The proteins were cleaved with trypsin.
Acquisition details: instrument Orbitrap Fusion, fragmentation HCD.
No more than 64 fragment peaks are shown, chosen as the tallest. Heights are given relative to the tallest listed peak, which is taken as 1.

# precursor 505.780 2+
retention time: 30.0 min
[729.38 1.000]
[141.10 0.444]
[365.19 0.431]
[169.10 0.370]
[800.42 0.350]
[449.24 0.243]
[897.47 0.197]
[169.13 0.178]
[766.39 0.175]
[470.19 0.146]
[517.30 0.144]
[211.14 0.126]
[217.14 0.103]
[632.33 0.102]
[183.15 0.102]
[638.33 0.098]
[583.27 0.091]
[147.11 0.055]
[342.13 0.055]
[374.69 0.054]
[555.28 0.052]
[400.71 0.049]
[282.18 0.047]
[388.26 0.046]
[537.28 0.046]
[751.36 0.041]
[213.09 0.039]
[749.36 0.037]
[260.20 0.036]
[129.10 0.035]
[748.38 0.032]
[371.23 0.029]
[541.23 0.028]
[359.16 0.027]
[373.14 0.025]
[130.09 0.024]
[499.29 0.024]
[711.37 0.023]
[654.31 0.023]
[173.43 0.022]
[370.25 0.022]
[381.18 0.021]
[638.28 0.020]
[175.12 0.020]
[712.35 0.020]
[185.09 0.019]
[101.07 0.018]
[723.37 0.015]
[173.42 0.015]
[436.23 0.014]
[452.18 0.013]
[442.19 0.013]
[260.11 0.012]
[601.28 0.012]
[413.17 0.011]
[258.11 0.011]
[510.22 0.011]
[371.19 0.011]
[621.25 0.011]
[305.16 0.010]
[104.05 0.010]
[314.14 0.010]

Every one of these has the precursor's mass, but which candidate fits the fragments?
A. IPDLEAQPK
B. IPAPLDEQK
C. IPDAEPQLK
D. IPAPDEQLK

Pick D, IPAPDEQLK. Count the b and y ions that match: 6 for A, 10 for B, 9 for C and 14 for D.

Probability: 99%
Fragment assignments:
101.07,imm(Q)
129.10,y1-H2O
130.09,y1-NH3
141.10,int(PA-CO)
147.11,y1
169.10,int(PA)
183.15,a2
185.09,int(PD-CO)
211.14,b2
213.09,int(PD)
258.11,int(EQ)
260.20,y2
282.18,b3
342.13,int(PDE)
365.19,y6²⁺
370.25,y3-H2O
371.19,int(EQL)
371.23,y3-NH3
373.14,int(DEQ)
381.18,int(PAPD)
388.26,y3
400.71,y7²⁺
413.17,int(APDE)
449.24,y8²⁺
470.19,int(PDEQ)
499.29,y4-H2O
510.22,int(PAPDE)
517.30,y4
583.27,int(PDEQL)
632.33,y5
638.28,int(PAPDEQ)
711.37,y6-H2O
712.35,y6-NH3
723.37,a7
729.38,y6
751.36,b7
800.42,y7
897.47,y8